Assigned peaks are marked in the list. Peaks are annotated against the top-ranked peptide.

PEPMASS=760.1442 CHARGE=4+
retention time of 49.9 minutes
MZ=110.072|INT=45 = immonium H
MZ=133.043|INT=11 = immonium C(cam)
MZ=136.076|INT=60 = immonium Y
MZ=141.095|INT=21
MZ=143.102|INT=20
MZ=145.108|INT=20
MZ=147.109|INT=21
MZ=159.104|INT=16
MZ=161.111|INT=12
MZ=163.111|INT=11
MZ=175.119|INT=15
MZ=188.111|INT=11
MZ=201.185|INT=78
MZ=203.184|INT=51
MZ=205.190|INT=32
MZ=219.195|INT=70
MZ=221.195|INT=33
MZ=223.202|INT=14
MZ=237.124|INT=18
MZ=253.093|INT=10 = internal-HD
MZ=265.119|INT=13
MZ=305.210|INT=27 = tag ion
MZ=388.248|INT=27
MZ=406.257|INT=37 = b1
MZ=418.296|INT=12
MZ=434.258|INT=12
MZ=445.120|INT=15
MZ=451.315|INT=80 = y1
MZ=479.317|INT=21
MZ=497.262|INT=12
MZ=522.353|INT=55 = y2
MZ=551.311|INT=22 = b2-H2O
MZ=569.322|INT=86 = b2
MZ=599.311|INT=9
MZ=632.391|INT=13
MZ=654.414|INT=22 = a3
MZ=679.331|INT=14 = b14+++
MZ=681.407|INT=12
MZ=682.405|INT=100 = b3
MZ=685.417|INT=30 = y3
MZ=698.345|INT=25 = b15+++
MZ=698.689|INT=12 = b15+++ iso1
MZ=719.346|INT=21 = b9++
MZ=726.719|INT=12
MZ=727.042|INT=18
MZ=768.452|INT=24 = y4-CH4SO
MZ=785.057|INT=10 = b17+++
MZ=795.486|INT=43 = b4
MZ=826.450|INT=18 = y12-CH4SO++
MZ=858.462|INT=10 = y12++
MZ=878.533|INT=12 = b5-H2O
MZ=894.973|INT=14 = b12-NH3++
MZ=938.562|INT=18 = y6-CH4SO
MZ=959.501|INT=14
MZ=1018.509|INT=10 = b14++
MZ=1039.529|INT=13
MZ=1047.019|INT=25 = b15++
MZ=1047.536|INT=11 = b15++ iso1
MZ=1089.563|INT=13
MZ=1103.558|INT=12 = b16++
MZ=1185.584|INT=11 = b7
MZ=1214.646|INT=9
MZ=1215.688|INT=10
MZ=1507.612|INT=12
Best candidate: [iTRAQ8plex]-TYILTC[Carbamidomethyl]EHDVLRDDGIM[Oxidation]YAK[iTRAQ8plex]
ID confidence: 99%
Also possible: none
Molecular formula: C119[13C]14H213N33[15N]2O41S2
Calculated mass: 3036.5510 Da
Explained intensity: 56%
Bonds covered: 13 of 19
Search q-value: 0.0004
Residues whose order the peaks leave open: T5-E7, V10-D14

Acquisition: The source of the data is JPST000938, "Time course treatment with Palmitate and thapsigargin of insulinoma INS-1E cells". Source species: Rattus rattus. Experimental condition: material: INS-1E insulinoma cells; strain: INS-1E. Digestion: trypsin. MS2 spectra: HCD, acquired on LTQ Orbitrap Velos.